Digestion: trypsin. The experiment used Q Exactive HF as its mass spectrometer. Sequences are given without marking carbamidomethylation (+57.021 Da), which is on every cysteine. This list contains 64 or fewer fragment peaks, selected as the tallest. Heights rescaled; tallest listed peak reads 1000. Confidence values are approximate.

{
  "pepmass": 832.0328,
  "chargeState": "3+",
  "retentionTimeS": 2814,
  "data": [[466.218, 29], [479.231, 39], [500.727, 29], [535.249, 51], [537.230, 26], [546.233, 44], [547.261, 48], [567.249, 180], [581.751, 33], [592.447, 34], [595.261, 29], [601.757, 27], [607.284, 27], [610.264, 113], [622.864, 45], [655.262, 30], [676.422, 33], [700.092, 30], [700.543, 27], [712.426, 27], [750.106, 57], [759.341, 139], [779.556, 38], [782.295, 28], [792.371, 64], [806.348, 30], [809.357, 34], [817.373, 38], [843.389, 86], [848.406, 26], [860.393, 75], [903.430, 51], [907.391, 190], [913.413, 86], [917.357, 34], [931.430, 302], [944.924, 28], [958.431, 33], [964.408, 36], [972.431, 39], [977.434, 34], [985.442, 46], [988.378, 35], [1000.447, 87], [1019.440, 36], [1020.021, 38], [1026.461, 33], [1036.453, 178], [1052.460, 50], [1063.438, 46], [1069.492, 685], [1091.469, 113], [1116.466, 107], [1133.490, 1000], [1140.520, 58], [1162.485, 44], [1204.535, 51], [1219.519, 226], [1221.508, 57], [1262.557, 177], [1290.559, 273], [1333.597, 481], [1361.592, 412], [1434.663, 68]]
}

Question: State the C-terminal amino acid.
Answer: K = lysine.

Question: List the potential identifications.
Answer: FRDQPDTACAGAAPEDNAQM[+15.9949]ANK - 99%

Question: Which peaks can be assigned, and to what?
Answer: [(479.231, "y4"), (607.284, "y5"), (792.371, "y7"), (907.391, "y8"), (1036.453, "y9"), (1133.490, "y10"), (567.249, "y10²⁺"), (1204.535, "y11"), (547.261, "b4"), (759.341, "b6"), (860.393, "b7"), (931.430, "b8"), (466.218, "b8²⁺"), (1091.469, "b9"), (546.233, "b9²⁺"), (1162.485, "b10"), (581.751, "b10²⁺"), (1219.519, "b11"), (610.264, "b11²⁺"), (1290.559, "b12"), (1361.592, "b13"), (1069.492, "y10-CH4SO"), (1116.466, "y10-NH3"), (535.249, "y10-CH4SO²⁺"), (917.357, "y18-NH3²⁺"), (913.413, "b8-H2O"), (537.230, "b9-H2O²⁺"), (601.757, "b11-NH3²⁺"), (903.430, "a8"), (1262.557, "a12"), (1333.597, "a13")]

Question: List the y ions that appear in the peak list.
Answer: y4, y5, y7, y8, y9, y10 and y11.

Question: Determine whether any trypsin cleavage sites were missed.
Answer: The sequence shows 1: after R2.

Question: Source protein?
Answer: Cytidine and deoxycytidylate deaminase zinc-binding region domain-containing protein (TGRH88_031350, A0A7J6KA35, Toxoplasma gondii), residues 183 to 205.

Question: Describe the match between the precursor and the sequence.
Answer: Taking 832.0289 as the calculated m/z, the error equals +4.7 ppm.